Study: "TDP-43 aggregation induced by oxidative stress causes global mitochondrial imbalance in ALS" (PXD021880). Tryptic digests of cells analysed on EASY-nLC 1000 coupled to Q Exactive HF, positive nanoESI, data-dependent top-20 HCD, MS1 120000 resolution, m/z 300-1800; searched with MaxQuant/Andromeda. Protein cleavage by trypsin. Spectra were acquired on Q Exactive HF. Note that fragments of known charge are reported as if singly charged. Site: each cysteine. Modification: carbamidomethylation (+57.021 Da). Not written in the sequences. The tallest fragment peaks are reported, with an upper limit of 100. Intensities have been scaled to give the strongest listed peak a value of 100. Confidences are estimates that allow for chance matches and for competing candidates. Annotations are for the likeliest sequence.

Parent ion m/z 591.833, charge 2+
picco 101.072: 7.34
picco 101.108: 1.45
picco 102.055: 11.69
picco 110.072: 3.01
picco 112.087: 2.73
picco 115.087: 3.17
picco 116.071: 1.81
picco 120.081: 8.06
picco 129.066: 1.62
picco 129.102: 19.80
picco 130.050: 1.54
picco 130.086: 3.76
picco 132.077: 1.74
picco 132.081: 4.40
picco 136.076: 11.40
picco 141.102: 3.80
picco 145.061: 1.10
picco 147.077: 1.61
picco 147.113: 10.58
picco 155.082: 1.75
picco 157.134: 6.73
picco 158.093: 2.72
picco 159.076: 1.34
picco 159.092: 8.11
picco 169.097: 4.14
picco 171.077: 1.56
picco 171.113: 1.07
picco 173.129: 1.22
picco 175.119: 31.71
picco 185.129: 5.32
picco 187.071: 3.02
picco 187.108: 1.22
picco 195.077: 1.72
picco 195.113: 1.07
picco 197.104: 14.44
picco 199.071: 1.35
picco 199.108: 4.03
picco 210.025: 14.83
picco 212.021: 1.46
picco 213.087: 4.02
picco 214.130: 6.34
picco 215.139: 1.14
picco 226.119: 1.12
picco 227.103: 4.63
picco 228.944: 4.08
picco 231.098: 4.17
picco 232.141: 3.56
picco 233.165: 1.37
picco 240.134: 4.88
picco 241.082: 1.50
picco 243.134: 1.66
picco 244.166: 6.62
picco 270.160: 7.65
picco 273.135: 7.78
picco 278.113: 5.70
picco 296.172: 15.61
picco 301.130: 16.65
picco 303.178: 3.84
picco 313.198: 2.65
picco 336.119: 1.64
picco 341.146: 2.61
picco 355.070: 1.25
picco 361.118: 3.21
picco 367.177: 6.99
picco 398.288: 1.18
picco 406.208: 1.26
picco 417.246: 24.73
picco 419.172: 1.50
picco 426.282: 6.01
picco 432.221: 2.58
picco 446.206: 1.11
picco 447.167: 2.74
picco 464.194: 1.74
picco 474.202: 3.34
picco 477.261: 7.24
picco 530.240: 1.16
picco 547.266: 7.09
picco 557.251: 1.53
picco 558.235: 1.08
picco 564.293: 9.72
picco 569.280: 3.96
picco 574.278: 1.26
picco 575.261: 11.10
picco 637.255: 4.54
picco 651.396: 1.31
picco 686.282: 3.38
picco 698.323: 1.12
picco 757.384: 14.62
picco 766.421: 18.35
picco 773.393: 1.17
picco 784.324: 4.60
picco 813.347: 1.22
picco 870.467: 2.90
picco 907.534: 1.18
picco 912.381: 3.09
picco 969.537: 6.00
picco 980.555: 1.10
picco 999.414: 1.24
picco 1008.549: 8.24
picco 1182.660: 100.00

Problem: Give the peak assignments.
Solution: prec = 1182.660; y1 = 175.119; y3 = 417.246; b7 = 766.421; b3-NH3 = 296.172; y6 = 757.384; b2-NH3 = 197.104; Imm-E = 102.055; b9 = 1008.549; Imm-Q = 101.072; b2 = 214.130; b4 = 426.282; y8 = 969.537; y7 = 870.467; Imm-R-NH3 = 112.087; y1-NH3 = 158.093; b3 = 313.198; PQD internal = 341.146; b6 = 651.396; a4 = 398.288; a9 = 980.555

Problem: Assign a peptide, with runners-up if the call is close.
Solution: GRVLPQDLER (prob. 99%)

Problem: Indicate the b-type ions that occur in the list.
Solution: b2, b3, b4, b6, b7 and b9.

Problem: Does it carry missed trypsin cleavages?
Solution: Total missed: 1 (after R2).

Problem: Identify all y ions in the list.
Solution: y1, y3, y6, y7 and y8.

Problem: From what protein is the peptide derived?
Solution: Surfeit locus protein 6 (Surf6, P70279), residues 342 to 351.